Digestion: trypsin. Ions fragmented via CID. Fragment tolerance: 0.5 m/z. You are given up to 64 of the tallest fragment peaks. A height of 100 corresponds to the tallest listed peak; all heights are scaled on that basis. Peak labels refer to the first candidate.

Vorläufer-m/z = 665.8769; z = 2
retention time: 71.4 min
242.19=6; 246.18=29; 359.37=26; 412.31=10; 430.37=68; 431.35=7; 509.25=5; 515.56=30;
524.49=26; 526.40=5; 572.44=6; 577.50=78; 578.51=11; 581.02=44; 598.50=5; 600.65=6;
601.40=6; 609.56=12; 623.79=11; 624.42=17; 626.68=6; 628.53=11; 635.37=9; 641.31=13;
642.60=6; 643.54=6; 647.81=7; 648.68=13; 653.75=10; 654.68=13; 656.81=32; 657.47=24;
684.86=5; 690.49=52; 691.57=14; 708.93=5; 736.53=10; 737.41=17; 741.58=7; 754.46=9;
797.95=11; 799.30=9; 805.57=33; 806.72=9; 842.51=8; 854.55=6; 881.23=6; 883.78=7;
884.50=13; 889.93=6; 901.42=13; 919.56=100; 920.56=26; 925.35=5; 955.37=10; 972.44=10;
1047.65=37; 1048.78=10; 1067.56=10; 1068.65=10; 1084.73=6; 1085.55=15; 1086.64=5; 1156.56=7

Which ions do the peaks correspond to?
246.18 [y2]; 359.37 [y3]; 412.31 [b4]; 430.37 [y4]; 431.35 [y4+i]; 509.25 [b5-NH3]; 524.49 [y9^2]; 526.40 [b5]; 577.50 [y5]; 578.51 [y5+i]; 581.02 [y10^2]; 609.56 [y11^2]; 624.42 [b6-NH3]; 641.31 [b6]; 656.81 [parent-H2O^2]; 690.49 [y6]; 691.57 [y6+i]; 736.53 [b7-H2O]; 737.41 [b7-NH3]; 754.46 [b7]; 805.57 [y7]; 806.72 [y7+i]; 884.50 [b8-NH3]; 901.42 [b8]; 919.56 [y8]; 920.56 [y8+i]; 972.44 [b9]; 1047.65 [y9]; 1048.78 [y9+i]; 1067.56 [b10-H2O]; 1085.55 [b10]; 1086.64 [b10+i]; 1156.56 [b11]

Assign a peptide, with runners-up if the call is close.
LGLQNDLFALAR [high]

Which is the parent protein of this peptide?
Puromycin-sensitive aminopeptidase (A0A8W8IJS1), residues 639 to 650 (not unique: other genes encoding it, 9).

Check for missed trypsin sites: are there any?
Missed sites: 0.

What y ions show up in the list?
y2, y3, y4, y5, y6, y7, y8, y9, y10 and y11.